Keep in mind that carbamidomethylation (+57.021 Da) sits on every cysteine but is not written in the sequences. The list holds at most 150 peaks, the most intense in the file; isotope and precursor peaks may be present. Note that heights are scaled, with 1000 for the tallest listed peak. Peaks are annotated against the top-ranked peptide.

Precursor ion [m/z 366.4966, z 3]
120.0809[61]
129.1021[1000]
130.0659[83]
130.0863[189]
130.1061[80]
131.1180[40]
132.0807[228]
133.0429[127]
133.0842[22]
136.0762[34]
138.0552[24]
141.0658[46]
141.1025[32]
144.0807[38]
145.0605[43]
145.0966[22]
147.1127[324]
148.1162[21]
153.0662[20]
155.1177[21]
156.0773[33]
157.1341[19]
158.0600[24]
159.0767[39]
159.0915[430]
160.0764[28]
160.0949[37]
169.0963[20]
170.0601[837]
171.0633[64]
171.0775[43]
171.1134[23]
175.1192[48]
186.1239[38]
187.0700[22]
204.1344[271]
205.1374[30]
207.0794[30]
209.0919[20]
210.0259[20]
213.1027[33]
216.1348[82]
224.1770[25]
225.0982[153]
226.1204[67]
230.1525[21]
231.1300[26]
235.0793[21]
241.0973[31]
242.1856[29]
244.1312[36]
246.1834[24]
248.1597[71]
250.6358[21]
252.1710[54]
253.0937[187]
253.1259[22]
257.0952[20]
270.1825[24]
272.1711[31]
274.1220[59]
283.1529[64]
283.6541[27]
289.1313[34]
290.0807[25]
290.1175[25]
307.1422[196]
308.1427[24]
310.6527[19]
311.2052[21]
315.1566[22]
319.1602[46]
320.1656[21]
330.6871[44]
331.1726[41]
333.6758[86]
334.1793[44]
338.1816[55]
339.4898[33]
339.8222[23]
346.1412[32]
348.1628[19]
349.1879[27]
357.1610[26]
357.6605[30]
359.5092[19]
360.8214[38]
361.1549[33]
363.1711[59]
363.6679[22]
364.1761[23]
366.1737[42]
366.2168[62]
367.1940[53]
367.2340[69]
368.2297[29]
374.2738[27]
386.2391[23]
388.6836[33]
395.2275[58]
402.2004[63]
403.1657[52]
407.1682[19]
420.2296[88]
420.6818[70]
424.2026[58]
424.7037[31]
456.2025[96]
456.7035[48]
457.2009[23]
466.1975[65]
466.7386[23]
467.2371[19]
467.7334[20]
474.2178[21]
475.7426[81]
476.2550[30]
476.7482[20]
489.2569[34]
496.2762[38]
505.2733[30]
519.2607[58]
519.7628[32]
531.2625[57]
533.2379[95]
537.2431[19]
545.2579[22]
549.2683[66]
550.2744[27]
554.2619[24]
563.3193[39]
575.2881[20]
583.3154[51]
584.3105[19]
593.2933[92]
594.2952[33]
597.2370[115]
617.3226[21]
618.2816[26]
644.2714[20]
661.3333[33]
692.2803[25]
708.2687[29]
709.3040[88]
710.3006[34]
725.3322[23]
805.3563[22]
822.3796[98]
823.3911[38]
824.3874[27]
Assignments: 147.11 y1 +K, 204.13 y2 +G, 319.16 y3 +D, 466.20 y4 +M[+15.9949], 597.24 y5 +M, 725.33 y6 +K, 363.17 y6(2+), 420.68 y7(2+) +D, 456.20 y8(2+) +A, 129.10 y1-18, 130.09 y1-17, 186.12 y2-18, 402.20 y4-64, 533.24 y5-64, 290.12 y5-18(2+), 661.33 y6-64, 331.17 y6-64(2+), 388.68 y7-64(2+), 424.20 y8-64(2+), 360.82 p-17(3+), 159.09 imm W, 130.11 y1-18+i, 148.12 y1+i, 160.09 imm W+i, 205.14 y2+i, 320.17 y3+i, 361.15 p-17(3+)+i, 424.70 y8-64(2+)+i, 456.70 y8(2+)+i, 457.20 y8(2+)+2i
Call: WADKMM[+15.9949]DGK 0.95
Mods: oxidation on M6 | Molecular formula: C46H72N12O15S2 | Calculated mass: 1096.4682 Da | Error: -0.2 ppm | Matched intensity: 37% | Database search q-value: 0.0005 | Source protein: Apolipoprotein M (A0A8P4KDX2) | Location: 65-73 | Protein's organism: Dicentrarchus labrax

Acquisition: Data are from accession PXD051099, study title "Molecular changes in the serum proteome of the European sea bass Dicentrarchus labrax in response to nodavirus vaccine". This one is from Dicentrarchus labrax. Proteins were digested with trypsin. MS/MS acquired on Orbitrap Exploris 480.